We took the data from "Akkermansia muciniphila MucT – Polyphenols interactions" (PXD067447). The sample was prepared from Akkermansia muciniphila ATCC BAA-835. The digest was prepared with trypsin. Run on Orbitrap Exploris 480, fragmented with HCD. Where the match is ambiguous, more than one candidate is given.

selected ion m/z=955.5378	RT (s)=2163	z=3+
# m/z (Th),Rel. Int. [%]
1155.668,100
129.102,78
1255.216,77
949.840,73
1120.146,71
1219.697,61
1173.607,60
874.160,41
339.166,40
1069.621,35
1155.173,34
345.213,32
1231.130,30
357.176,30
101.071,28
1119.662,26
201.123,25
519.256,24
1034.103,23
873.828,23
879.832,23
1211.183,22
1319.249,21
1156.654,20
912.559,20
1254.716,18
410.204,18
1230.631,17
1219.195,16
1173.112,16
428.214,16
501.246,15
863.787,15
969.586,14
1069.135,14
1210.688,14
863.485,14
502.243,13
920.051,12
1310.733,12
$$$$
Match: EVQAQATAEVLKLEQEGKAQALLIQR
Probability correct: 0.60
Not ruled out: other, probability 0.40
Measured neutral mass: 2863.592 Da
Peaks accounted for: 101.071: Q immonium, 201.123: a2, 339.166: b3-H2O, 357.176: b3, 410.204: b4-H2O, 428.214: b4, 912.559: y8, 949.840: precursor-NH3 3+, 1069.135: y19 2+, 1119.662: y20 2+, 1155.173: y21 2+, 1210.688: y22-NH3 2+, 1211.183: y22-NH3 2+ iso1, 1219.195: y22 2+, 1254.716: y23 2+